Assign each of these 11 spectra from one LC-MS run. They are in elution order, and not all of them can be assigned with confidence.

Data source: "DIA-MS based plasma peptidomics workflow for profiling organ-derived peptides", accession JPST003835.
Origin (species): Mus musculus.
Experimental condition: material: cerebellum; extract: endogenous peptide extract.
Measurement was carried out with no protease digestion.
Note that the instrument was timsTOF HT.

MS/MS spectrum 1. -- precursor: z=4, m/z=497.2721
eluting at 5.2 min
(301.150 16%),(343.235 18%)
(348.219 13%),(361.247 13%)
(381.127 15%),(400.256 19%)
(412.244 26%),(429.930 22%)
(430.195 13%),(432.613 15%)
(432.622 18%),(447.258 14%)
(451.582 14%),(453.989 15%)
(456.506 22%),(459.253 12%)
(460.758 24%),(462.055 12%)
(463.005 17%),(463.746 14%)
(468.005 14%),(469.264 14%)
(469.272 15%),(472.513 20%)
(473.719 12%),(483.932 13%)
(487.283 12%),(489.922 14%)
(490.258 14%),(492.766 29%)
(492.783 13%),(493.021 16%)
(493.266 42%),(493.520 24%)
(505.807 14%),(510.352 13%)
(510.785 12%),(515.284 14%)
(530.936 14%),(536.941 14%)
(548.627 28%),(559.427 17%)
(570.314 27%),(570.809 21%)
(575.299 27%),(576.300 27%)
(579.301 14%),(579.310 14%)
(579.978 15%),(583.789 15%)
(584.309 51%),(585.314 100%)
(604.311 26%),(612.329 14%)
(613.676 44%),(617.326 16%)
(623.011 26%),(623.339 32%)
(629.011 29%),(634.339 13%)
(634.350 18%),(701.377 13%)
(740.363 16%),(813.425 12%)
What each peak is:
361.247 → y3
634.339 → y6
510.352 → b4
412.244 → b7 2+
469.264 → b8 2+
584.309 → b10 2+
451.582 → b12 3+
489.922 → b13 3+
813.425 → b15 2+
585.314 → b16 3+
623.011 → b17 3+
343.235 → y3-H2O
617.326 → y6-NH3
460.758 → b8-NH3 2+
510.785 → b9-H2O 2+
575.299 → b10-H2O 2+
604.311 → b11-NH3 2+
492.766 → precursor-H2O 4+
493.021 → precursor-NH3 4+
301.150 → int(GKD)
400.256 → int(GTKL)
430.195 → int(EGKD)
490.258 → b13 3+ M+1
Best hit: PKRKSPENTEGKDGTKLT
Confidence: 0.99
Lower-ranked matches: -
Elemental formula: C83H144N26O30
Protein: High mobility group nucleosome-binding domain-containing protein 3 (Hmgn3, Q9DCB1)
Taxon: Mus musculus

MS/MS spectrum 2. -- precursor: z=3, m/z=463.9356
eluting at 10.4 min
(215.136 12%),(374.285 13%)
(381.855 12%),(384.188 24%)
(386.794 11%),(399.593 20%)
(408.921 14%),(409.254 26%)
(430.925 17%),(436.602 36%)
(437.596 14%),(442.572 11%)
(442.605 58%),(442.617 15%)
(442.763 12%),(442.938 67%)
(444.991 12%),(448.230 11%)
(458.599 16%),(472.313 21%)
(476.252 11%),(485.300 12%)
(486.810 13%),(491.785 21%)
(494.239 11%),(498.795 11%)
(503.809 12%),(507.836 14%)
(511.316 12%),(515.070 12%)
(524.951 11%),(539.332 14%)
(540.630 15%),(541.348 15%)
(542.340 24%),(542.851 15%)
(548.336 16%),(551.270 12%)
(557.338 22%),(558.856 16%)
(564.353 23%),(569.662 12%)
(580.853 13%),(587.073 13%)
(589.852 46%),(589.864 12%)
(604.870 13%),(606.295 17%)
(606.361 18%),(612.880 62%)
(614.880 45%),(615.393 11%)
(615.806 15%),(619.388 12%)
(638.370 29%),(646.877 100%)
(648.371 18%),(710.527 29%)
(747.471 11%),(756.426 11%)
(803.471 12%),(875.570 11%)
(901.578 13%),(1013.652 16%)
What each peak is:
619.388 → y5
747.471 → y6
875.570 → y7
503.809 → y8 2+
539.332 → y9 2+
589.852 → y10 2+
646.877 → y11 2+
384.188 → b4
612.880 → b11 2+
1013.652 → y9-CH4SO
580.853 → y10-H2O 2+
614.880 → y11-CH4SO 2+
638.370 → y11-NH3 2+
442.605 → precursor-CH4SO 3+
442.938 → precursor-CH4SO 3+ M+1
Best hit: PNTAMKKKVLLM(+15.99)
Confidence: 0.99
Lower-ranked matches: -
Elemental formula: C61H112N16O16S2
Protein: Ras-related GTP-binding protein A (Rraga, Q80X95)
Taxon: Mus musculus

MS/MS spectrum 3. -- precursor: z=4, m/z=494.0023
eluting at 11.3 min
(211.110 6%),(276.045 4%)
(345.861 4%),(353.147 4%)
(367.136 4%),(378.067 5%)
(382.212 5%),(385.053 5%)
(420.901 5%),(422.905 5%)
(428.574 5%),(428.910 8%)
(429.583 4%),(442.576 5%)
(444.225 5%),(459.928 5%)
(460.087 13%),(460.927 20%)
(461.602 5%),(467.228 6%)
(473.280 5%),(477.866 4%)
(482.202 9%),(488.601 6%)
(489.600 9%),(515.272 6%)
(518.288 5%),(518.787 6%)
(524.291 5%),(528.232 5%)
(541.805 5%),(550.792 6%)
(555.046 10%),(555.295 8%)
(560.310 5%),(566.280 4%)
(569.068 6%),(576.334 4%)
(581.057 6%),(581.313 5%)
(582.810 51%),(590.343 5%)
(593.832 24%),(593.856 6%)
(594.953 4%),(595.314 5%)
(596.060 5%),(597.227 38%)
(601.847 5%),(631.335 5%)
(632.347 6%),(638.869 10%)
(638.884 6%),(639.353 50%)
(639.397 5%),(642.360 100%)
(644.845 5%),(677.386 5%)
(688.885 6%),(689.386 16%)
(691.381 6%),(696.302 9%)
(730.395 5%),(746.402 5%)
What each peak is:
518.288 → y8 2+
345.861 → y8 3+
582.810 → y9 2+
639.353 → y10 2+
688.885 → y11 2+
746.402 → y12 2+
482.202 → b4
597.227 → b5
696.302 → b6
Best hit: THNEDVLEYKRRNGLE
Confidence: 0.90
Lower-ranked matches: -
Elemental formula: C83H133N27O29
Protein: NADH dehydrogenase [ubiquinone] 1 subunit C1, mitochondrial (Ndufc1, Q9CQY9)
Taxon: Mus musculus

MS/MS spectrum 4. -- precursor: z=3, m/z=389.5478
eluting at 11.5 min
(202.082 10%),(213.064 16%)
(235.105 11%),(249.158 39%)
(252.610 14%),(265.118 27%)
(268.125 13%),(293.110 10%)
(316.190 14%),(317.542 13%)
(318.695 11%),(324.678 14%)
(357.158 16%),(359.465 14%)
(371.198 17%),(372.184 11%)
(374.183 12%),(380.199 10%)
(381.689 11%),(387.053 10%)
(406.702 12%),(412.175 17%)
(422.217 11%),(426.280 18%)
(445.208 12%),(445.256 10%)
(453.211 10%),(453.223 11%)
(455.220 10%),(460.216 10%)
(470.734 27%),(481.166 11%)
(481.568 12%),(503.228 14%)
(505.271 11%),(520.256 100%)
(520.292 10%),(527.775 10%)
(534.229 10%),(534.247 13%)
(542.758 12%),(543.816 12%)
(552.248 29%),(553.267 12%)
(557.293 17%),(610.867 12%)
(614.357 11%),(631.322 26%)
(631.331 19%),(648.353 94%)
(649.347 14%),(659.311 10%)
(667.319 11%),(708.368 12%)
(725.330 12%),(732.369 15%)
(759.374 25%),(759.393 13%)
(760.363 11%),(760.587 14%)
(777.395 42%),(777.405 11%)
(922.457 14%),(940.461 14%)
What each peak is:
520.256 → y5
648.353 → y6
324.678 → y6 2+
777.395 → y7
940.461 → y8
470.734 → y8 2+
503.228 → y5-NH3
631.322 → y6-NH3
760.363 → y7-NH3
380.199 → y7-H2O 2+
922.457 → y8-H2O
552.248 → int(YEKM)
Best hit: LLYEKMKGGQ
Confidence: 0.90
Lower-ranked matches: -
Elemental formula: C52H87N13O15S
Protein: Neuroendocrine protein 7B2 (Scg5, P12961)
Taxon: Mus musculus

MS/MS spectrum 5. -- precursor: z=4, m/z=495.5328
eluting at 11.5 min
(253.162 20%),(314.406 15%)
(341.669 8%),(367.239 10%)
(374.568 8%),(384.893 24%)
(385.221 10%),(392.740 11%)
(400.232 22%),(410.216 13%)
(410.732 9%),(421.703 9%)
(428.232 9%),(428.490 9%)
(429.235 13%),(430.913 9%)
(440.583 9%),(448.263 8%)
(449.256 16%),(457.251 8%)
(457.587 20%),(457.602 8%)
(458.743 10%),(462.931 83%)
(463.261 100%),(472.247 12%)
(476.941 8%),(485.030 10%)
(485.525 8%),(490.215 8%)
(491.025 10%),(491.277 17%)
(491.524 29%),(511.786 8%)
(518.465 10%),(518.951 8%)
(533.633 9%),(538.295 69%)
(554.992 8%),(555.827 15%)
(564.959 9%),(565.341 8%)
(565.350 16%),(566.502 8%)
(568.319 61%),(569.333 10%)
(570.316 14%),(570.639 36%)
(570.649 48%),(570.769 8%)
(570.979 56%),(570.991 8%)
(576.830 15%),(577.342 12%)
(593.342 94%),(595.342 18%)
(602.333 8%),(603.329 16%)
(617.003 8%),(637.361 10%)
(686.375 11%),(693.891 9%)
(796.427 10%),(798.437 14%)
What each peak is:
392.740 → y7 2+
576.830 → y10 2+
384.893 → y10 3+
693.891 → y12 2+
462.931 → y12 3+
538.295 → y14 3+
570.649 → y15 3+
367.239 → b3
593.342 → b5
602.333 → b16 3+
568.319 → y10-NH3 2+
798.437 → y14-NH3 2+
253.162 → b2-NH3
796.427 → b14-NH3 2+
565.350 → a5
491.025 → precursor-H2O 4+
491.277 → precursor-NH3 4+
491.524 → precursor-NH3 4+ M+1
570.979 → y15 3+ M+1
Best hit: LRPPEPHPRDRSGLVPR
Confidence: 0.85
Lower-ranked matches: another sequence or form (confidence 0.15)
Elemental formula: C86H143N31O23
Protein: Receptor-type tyrosine-protein phosphatase-like N (Ptprn, Q60673)
Taxon: Mus musculus

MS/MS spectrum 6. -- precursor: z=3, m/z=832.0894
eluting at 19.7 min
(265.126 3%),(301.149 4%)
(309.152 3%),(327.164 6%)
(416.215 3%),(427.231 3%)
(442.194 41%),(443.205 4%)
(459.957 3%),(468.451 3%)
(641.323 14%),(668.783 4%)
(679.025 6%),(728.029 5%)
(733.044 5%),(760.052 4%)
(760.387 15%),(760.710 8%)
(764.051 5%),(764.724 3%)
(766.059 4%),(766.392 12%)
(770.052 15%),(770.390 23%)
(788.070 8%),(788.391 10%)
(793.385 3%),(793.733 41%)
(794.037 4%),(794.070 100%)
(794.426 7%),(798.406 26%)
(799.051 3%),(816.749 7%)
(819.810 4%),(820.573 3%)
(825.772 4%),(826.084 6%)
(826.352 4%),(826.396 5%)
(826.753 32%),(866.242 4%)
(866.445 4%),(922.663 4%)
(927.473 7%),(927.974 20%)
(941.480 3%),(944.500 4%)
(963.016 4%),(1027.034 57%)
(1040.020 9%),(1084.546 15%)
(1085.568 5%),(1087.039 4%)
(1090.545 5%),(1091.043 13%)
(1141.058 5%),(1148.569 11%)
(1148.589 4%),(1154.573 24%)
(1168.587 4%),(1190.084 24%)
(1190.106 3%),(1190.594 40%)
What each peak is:
416.215 → y4
641.323 → y6
866.445 → y8
1027.034 → y19 2+
1084.546 → y20 2+
1148.569 → y21 2+
327.164 → b3
442.194 → b4
927.473 → b17 2+
1040.020 → b19 2+
1090.545 → b20 2+
1154.573 → b21 2+
1190.084 → b22 2+
798.406 → y14-H2O 2+
309.152 → b3-H2O
826.084 → precursor-H2O 3+
301.149 → int(TQA)
1091.043 → b20 2+ M+1
1190.594 → b22 2+ M+1
Best hit: TPQDPAALSFRRNSSPQPQTQAP
Confidence: 0.90
Lower-ranked matches: -
Elemental formula: C106H168N34O36
Protein: Purkinje cell protein 2 (Pcp2, P12660)
Taxon: Mus musculus

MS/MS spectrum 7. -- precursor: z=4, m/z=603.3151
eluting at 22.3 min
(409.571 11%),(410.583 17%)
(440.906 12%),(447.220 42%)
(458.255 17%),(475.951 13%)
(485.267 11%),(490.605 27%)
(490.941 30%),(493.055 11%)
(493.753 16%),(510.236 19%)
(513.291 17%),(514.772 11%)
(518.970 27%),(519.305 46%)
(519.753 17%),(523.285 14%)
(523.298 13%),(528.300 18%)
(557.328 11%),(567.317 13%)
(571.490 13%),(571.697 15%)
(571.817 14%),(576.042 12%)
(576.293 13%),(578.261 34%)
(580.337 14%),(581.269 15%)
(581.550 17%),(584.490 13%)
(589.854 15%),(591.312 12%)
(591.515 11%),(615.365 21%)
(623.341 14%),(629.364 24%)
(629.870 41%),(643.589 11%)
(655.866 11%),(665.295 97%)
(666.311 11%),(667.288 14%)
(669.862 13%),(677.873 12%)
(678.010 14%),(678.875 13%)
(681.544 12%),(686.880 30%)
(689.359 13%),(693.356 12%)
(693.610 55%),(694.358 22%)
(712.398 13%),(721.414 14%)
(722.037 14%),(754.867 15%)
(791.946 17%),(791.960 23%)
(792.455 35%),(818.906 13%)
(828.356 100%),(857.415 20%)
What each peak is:
447.220 → y4
578.261 → y5
665.295 → y6
828.356 → y7
519.753 → y9 2+
523.285 → b9 2+
629.364 → b11 2+
686.880 → b12 2+
458.255 → b12 3+
490.605 → b13 3+
791.946 → b14 2+
528.300 → b14 3+
514.772 → b9-NH3 2+
677.873 → b12-H2O 2+
510.236 → int(YSMK)
490.941 → b13 3+ M+1
Best hit: KGLMHVHNKLVDPLYSMKEGN
Confidence: 0.90
Lower-ranked matches: -
Elemental formula: C106H172N30O30S2
Protein: Glucosamine-6-phosphate deaminase 2 (Gnpda2, Q9CRC9)
Taxon: Mus musculus

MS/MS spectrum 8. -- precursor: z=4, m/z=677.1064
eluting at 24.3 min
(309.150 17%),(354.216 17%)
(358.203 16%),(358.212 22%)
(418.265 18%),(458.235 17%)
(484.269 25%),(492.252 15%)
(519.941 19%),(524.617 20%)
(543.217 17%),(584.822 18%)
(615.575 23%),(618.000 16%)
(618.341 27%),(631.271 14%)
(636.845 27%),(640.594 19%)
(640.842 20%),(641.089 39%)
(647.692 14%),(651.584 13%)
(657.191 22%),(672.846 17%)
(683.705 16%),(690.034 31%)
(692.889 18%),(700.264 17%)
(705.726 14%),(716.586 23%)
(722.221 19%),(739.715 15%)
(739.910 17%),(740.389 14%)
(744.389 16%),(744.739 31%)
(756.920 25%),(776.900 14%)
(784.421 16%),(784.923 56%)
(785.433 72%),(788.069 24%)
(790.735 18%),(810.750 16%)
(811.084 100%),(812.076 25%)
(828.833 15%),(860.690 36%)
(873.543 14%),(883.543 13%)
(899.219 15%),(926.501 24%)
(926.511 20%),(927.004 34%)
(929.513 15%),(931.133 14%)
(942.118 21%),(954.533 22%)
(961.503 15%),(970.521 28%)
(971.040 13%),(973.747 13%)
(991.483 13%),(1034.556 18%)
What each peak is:
584.822 → y9 2+
784.923 → y13 2+
926.501 → y16 2+
618.000 → y16 3+
810.750 → y21 3+
961.503 → y17-NH3 2+
458.235 → b4-H2O
672.846 → precursor-NH3 4+
927.004 → y16 2+ M+1
Best hit: FKAEYQSPSVGQSKGYFLFRPRN-(-0.98)
Confidence: 0.60
Lower-ranked matches: another sequence or form (confidence 0.40)

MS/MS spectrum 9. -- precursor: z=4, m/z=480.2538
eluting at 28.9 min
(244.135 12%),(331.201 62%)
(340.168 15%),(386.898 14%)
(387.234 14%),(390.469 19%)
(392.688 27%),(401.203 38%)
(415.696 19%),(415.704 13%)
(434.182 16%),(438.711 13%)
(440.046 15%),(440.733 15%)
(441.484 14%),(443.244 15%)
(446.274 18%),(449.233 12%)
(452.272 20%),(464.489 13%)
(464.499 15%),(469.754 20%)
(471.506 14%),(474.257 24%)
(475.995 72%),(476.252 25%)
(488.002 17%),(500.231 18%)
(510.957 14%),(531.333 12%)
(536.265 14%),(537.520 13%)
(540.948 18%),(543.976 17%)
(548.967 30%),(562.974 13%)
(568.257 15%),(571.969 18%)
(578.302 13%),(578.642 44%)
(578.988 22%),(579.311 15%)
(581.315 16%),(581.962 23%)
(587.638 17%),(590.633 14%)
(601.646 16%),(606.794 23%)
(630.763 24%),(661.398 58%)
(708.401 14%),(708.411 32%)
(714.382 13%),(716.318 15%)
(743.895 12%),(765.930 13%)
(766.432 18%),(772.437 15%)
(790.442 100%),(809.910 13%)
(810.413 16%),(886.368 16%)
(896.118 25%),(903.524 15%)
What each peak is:
446.274 → y4
661.398 → y6
331.201 → y6 2+
790.442 → y7
903.524 → y8
452.272 → y8 2+
708.411 → y12 2+
548.967 → y14 3+
772.437 → y7-H2O
475.995 → precursor-NH3 4+
Best hit: WSDNWRGIIESKRASL
Confidence: 0.90
Lower-ranked matches: -
Elemental formula: C85H132N26O25
Protein: 5'(3')-deoxyribonucleotidase, cytosolic type (Nt5c, Q9JM14)
Taxon: Mus musculus

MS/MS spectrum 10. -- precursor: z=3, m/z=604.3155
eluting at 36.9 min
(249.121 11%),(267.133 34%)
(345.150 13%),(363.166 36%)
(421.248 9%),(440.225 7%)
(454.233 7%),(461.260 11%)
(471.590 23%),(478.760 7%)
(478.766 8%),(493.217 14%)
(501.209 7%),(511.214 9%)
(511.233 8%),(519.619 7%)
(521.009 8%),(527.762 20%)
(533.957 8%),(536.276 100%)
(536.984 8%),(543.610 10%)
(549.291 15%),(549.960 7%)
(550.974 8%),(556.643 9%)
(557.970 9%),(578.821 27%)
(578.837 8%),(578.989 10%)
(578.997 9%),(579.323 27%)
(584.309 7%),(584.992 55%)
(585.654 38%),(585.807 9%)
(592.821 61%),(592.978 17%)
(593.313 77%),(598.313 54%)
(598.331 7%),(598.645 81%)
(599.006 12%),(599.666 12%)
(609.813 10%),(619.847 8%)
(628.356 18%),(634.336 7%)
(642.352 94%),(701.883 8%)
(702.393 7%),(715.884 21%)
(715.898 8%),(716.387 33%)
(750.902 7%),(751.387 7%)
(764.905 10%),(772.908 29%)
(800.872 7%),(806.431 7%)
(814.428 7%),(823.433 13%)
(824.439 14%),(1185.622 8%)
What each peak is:
267.133 → y2
421.248 → b7 2+
478.760 → b8 2+
536.276 → b9 2+
592.821 → b10 2+
642.352 → b11 2+
715.884 → b12 2+
772.908 → b13 2+
823.433 → b14 2+
249.121 → y2-H2O
363.166 → y3-H2O
511.214 → y4-NH3
527.762 → b9-NH3 2+
584.309 → b10-NH3 2+
814.428 → b14-H2O 2+
598.313 → precursor-H2O 3+
598.645 → precursor-NH3 3+
716.387 → b12 2+ M+1
Best hit: KSIRNLEDDIVFNTF
Confidence: 0.99
Lower-ranked matches: -
Elemental formula: C81H127N21O26
Protein: Pro-MCH (Pmch, P56942)
Taxon: Mus musculus

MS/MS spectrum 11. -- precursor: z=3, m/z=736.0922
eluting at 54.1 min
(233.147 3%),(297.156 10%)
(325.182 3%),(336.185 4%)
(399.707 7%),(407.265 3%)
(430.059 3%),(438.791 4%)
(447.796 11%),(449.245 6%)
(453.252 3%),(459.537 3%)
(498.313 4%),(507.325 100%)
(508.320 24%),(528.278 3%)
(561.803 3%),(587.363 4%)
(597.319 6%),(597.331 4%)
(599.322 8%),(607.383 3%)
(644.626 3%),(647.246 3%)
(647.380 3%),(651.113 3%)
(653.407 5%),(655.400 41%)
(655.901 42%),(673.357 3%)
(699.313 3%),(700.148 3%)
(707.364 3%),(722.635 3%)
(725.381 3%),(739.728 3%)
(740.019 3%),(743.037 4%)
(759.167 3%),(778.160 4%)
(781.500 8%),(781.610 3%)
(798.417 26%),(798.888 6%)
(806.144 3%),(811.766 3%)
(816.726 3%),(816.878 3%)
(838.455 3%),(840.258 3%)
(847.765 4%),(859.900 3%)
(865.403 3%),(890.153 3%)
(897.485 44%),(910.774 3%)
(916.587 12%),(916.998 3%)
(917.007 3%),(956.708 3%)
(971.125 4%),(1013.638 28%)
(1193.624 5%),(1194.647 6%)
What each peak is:
233.147 → y2
508.320 → y4
607.383 → y5
916.587 → y8
1013.638 → y9
507.325 → y9 2+
655.400 → y12 2+
599.322 → b6
798.417 → b8
897.485 → b9
1193.624 → b12
498.313 → y9-H2O 2+
297.156 → int(PQA)
407.265 → int(PPVL)
653.407 → int(PPVLVF)
655.901 → y12 2+ M+1
Best hit: APPSVFAQVPQAPPVLVFKLT
Confidence: 0.90
Lower-ranked matches: -
Elemental formula: C107H168N24O26
Protein: Aspartate aminotransferase, cytoplasmic (Got1, P05201)
Taxon: Mus musculus